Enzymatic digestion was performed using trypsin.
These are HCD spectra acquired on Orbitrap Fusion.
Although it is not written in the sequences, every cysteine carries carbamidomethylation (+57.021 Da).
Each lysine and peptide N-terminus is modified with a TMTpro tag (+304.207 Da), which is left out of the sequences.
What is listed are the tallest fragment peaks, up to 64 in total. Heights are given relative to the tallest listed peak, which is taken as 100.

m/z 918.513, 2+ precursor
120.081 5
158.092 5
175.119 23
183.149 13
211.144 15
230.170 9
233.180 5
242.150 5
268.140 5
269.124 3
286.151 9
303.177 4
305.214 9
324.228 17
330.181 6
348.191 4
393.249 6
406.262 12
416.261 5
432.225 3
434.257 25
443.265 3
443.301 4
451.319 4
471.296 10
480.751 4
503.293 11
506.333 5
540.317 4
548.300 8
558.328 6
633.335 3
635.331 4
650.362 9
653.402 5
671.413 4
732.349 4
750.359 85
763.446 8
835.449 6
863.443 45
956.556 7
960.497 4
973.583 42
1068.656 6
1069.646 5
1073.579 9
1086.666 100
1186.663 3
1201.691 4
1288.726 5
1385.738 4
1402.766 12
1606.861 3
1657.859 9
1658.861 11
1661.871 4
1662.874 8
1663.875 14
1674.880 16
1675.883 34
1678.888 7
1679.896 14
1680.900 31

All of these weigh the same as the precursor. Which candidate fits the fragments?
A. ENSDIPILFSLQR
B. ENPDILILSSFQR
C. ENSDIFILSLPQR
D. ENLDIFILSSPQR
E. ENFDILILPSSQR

A
Count the b and y ions that match: 19 for A, 6 for B, 12 for C, 6 for D and 6 for E.

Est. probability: 99%
Labelled peaks: 1086.666: y9+ | 750.359: b4+ | 863.443: b5+ | 973.583: y8+ | 434.257: b1+ | 175.119: y1+ | 324.228: internal IPI | 211.144: internal IP | 183.149: internal IP-CO | 406.262: a1+ | 1402.766: y12+ | 503.293: y4+ | 471.296: internal PILF | 1073.579: b7+ | 305.214: cleaved tag | 286.151: y2-NH3+ | 650.362: y5+ | 763.446: y6+ | 548.300: b2+ | 956.556: y8-NH3+ | 835.449: a5+ | 1068.656: y9-H2O+ | 330.181: internal LFS-H2O | 558.328: internal PILFS | 120.081: F immonium | 242.150: internal LQ | 416.261: y3+ | 1288.726: y11+ | 1069.646: y9-NH3+ | 158.092: y1-NH3+ | 1385.738: y12-NH3+ | 960.497: b6+ | 348.191: internal LFS | 671.413: internal PILFSL | 1201.691: y10+ | 732.349: b4-H2O+ | 635.331: b3+ | 303.177: y2+ | 633.335: y5-NH3+ | 1186.663: b8+